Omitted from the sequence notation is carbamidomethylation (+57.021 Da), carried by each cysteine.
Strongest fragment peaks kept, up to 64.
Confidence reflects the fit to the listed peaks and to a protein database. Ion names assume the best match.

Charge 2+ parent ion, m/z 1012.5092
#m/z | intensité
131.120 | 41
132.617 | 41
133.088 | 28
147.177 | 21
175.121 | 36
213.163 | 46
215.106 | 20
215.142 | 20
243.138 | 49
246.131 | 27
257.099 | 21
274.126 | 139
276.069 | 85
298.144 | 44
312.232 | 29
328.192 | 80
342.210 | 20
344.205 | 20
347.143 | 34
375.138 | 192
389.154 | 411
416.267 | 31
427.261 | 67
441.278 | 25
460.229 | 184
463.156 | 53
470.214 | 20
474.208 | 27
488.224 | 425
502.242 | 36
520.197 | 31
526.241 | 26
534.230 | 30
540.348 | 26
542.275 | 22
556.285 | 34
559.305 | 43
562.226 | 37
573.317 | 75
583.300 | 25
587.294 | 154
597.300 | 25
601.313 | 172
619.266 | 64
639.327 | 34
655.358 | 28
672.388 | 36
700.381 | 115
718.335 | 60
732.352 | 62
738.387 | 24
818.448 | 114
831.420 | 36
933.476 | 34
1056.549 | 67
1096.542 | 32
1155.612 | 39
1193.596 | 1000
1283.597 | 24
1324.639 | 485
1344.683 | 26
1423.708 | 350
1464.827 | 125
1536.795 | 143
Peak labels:
- y1, 175.12
- internal VI, 213.16
- internal DV, 215.11
- a2, 246.13
- b2, 274.13
- internal CD, 276.07
- internal VIV, 312.23
- internal DVI, 328.19
- internal IVM, 344.21
- internal CDV, 375.14
- b3, 389.15
- y3, 416.27
- internal DVIV, 427.26
- a4, 460.23
- b4-18, 470.21
- b4, 488.22
- a5, 573.32
- b5-18, 583.30
- y10^2, 597.30
- b5, 601.31
- a6, 672.39
- b6, 700.38
- y7, 818.45
- b7, 831.42
- y8, 933.48
- y9, 1096.54
- y10, 1193.60
- y11, 1324.64
- y12, 1423.71
- y13, 1536.80
Best candidate: LCDVIVMPYDTTAEQIR
Reliability: confident
Close rivals: nothing close
Chemical formula: C87H142N22O29S2
Calculated mass: 2022.9754 Da
Precursor error: +14.0 ppm
Matched intensity: 76%
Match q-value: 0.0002
Protein match: Carbamoyl phosphate synthase small chain (pyrAA, A0A1D2JX70)
Location: 192-208
Neutral mass: 2023.004 Da
Order not fixed by the main ion series: L1-C2, T11-E14, Q15-I16

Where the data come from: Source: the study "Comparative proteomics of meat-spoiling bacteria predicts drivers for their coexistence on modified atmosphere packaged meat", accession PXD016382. Protein digestion was performed with trypsin. Acquired on Q Exactive HF-X with HCD.